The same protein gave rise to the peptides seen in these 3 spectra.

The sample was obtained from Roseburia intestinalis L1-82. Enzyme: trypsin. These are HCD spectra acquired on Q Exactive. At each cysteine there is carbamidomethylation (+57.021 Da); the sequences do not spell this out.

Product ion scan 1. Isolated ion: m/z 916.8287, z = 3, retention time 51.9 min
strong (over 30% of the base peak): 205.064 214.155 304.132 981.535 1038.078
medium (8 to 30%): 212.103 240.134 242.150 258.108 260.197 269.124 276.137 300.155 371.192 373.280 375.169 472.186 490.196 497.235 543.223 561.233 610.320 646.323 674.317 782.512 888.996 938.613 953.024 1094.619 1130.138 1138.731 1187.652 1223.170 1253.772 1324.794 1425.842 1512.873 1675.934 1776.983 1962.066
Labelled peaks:
260.20,y2 +IK
373.28,y3 +L
782.51,y7
938.61,y8 +R
1138.73,y10 +TV
1324.79,y12 +AD
1425.84,y13 +T
1512.87,y14 +S
1675.93,y15 +Y
1776.98,y16 +T
889.00,y16 2+
953.02,y18 2+ +GA
1962.07,y19 +G
981.54,y19 2+
1038.08,y20 2+ +L
1094.62,y21 2+ +L
1130.14,y22 2+ +A
1187.65,y23 2+ +D
1223.17,y24 2+ +A
205.06,b2 +M(+15.99)G
304.13,b3 +V
375.17,b4 +A
490.20,b5 +D
561.23,b6 +A
674.32,b7 +L
240.13,b3-CH4SO
472.19,b5-H2O
497.24,b6-CH4SO
543.22,b6-H2O
610.32,b7-CH4SO
276.14,a3
646.32,a7
214.16,internal-LQ-CO
242.15,internal-LQ
258.11,internal-ADA
300.16,internal-DAL
371.19,internal-ADAL
Peptide: M(+15.99)GVADALLGGATYSTADTVRPALQLIK
Estimated confidence: secure

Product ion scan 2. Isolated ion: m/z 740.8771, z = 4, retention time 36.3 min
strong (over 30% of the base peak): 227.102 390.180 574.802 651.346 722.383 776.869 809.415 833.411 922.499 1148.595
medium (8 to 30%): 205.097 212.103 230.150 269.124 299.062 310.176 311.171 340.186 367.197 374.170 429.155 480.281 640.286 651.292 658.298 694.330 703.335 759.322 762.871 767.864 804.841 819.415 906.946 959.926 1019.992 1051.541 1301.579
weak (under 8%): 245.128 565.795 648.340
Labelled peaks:
310.18,y2 +YK
367.20,y3 +G
480.28,y4 +I
651.35,y6 +GN
722.38,y7 +A
809.42,y8 +S
922.50,y9 +I
1051.54,y10 +E
1148.60,y11 +P
574.80,y11 2+
648.34,y12 2+ +F
230.15,b2 +TK
390.18,b3 +C
658.30,b6 +PGN
703.34,b14 2+
776.87,b15 2+ +F
833.41,b16 2+ +I
906.95,b17 2+ +F
1019.99,b19 2+ +PE
565.80,y11-H2O 2+
640.29,b6-H2O
694.33,b14-H2O 2+
767.86,b15-H2O 2+
212.10,internal-NP
227.10,internal-PE
245.13,internal-FP
269.12,internal-PGN
311.17,internal-NPV
340.19,internal-PEI
374.17,internal-FPE
429.16,internal-CPGN
Peptide: TKCPGNPVAGHANTFIFPEISAGNIGYK
Estimated confidence: secure

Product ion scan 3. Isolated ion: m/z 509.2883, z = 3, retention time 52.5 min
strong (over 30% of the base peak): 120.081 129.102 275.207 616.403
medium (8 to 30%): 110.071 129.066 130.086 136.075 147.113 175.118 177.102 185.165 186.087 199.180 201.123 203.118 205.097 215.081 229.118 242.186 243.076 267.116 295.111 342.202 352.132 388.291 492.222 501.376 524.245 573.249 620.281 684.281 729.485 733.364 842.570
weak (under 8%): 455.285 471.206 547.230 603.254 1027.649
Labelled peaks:
147.11,y1 +K
275.21,y2 +K
388.29,y3 +L
501.38,y4 +I
616.40,y5 +D
729.49,y6 +I
842.57,y7 +L
1027.65,y9 +GQ
295.11,b2 +M(+15.99)F
352.13,b3 +G
684.28,b6 +FGQ
129.10,y1-H2O
130.09,y1-NH3
492.22,b5-CH4SO
620.28,b6-CH4SO
733.36,b7-CH4SO
267.12,a2
177.10,internal-FG-CO
186.09,internal-GQ
201.12,internal-ID-CO
205.10,internal-FG
229.12,internal-ID
242.19,internal-LK
342.20,internal-LID
455.29,internal-LIDI
120.08,imm(F)
Peptide: M(+15.99)FGFGQLIDILKK
Estimated confidence: secure

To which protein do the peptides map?
Phosphate acetyltransferase (pta, C7GFE6).

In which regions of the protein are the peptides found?
MFGFGQLIDILKK (20-32), MGVADALLGGATYSTADTVRPALQLIK (134-160), TKCPGNPVAGHANTFIFPEISAGNIGYK (274-301).

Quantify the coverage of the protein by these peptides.
In residues: 68 of 346, or 20%.